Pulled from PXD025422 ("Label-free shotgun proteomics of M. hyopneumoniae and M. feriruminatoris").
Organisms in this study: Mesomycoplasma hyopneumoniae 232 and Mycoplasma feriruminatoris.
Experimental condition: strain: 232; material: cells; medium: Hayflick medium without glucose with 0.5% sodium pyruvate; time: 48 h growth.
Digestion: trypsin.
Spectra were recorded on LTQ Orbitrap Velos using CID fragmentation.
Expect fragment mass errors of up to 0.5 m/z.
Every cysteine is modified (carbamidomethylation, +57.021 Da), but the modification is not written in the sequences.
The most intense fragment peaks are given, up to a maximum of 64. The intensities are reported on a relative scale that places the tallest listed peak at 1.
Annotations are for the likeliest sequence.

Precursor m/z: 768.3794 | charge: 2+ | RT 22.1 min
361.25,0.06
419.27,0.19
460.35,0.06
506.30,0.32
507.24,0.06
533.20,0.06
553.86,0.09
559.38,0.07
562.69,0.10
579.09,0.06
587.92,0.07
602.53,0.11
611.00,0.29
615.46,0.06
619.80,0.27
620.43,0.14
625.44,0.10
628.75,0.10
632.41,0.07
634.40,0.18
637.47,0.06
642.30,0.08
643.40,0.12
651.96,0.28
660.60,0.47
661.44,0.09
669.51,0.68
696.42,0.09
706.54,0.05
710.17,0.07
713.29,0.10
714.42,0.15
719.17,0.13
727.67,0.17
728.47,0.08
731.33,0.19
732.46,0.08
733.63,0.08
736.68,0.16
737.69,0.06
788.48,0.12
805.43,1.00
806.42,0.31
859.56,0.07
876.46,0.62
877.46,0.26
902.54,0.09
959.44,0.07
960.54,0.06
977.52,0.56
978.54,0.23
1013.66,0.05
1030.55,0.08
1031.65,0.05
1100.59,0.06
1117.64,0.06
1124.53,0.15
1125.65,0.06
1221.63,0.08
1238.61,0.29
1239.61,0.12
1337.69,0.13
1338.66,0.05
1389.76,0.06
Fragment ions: 419.27 y4; 506.30 y5 +S; 634.40 y6 +Q; 805.43 y8 +GN; 876.46 y9 +A; 977.52 y10 +T; 1124.53 y11 +M(ox); 1238.61 y12 +N; 619.80 y12^2+; 1337.69 y13 +V; 669.51 y13^2+; 719.17 y14^2+ +V; 559.38 b5; 788.48 b8 +TAG; 902.54 b9 +N; 1030.55 b10 +Q; 1117.64 b11 +S; 1389.76 b14 +SNA; 859.56 y9-NH3; 959.44 y10-H2O; 553.86 y11-H2O^2+; 1221.63 y12-NH3; 611.00 y12-H2O^2+; 642.30 b6-H2O; 643.40 b6-NH3; 714.42 b7-NH3; 1013.66 b10-NH3; 1100.59 b11-NH3; 632.41 a6; 660.60 y13-H2O^2+ or b6; 731.33 b7 or y7-NH3; 507.24 y5 iso1; 806.42 y8 iso1; 877.46 y9 iso1; 978.54 y10 iso1; 1031.65 b10 iso1; 1125.65 y11 iso1; 1239.61 y12 iso1; 1338.66 y13 iso1
Top hit: VVVNM(ox)TAGNQSSNAK
Probability correct: 0.99
Runners-up: none in contention
Modified residues: oxidation on M5
Explained intensity: 77%
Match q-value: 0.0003
Organism: Mesomycoplasma hyopneumoniae